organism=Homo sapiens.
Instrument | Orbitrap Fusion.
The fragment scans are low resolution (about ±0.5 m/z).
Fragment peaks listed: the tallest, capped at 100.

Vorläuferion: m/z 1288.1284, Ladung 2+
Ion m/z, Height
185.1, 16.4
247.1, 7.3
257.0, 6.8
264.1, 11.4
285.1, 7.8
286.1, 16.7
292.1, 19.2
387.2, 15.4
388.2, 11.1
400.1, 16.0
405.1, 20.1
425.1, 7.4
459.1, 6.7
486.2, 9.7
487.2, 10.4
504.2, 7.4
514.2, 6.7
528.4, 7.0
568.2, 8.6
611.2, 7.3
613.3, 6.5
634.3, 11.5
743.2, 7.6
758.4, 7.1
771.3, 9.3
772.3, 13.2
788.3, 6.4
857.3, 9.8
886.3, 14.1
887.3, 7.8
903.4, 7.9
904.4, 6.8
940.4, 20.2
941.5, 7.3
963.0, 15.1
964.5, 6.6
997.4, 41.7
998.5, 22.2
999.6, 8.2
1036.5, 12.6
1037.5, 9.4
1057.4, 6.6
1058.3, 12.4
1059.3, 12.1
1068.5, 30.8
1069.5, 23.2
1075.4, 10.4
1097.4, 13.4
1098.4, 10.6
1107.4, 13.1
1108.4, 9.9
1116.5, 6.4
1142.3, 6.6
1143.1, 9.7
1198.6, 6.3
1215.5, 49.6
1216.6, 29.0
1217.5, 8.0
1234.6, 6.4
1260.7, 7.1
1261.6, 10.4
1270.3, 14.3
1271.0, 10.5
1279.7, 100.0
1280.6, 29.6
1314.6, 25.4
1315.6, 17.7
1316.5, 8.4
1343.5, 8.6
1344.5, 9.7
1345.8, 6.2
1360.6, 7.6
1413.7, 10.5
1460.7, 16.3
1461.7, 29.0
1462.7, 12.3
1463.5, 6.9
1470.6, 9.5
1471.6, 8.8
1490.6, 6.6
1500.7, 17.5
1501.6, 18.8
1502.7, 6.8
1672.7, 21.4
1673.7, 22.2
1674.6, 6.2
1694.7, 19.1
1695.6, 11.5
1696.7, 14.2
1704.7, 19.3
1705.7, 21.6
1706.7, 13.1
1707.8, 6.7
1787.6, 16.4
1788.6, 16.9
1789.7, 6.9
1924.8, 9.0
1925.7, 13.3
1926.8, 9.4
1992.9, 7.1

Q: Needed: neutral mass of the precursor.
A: 2574.242 Da. Working: subtract the proton mass 1.00728 from the m/z, then multiply by 2.

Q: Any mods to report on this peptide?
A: Yes, the peptide carries a heavy SILAC label on R24.

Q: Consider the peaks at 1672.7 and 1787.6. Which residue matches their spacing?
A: A difference of 114.9 is observed; it matches aspartate (D), residue mass 115.0.

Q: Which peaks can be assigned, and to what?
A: 185.1: y1; 286.1: y2; 514.2: y4; 772.3: y7; 940.4: y9; 997.4: y10; 1068.5: y11; 1215.5: y12; 1314.6: y13; 1413.7: y14; 1500.7: y15; 1672.7: y17; 1787.6: y18; 1924.8: y19; 963.0: y19++; 1036.5: y20++; 292.1: b2; 405.1: b3; 504.2: b4; 788.3: b6; 903.4: b7; 1075.4: b9; 1261.6: b11; 1360.6: b12; 1198.6: y12-NH3; 387.2: b3-H2O; 486.2: b4-H2O; 487.2: b4-NH3; 634.3: b5-NH3; 771.3: b6-NH3; 886.3: b7-NH3; 1057.4: b9-H2O; 1058.3: b9-NH3; 1343.5: b12-NH3; 1490.6: b13-NH3; 264.1: a2; 1704.7: a16; 887.3: b7-NH3 M+1; 941.5: y9 M+1; 998.5: y10 M+1; 1069.5: y11 M+1; 1216.6: y12 M+1; 1315.6: y13 M+1; 1501.6: y15 M+1; 1673.7: y17 M+1; 1788.6: y18 M+1

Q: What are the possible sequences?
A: QYLVFHDGDSVVFAGPAGNSVETR[+10.0083] 99%

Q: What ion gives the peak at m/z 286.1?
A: It is y2 at m/z 286.1: the last 2 residues (TR), charge 1+.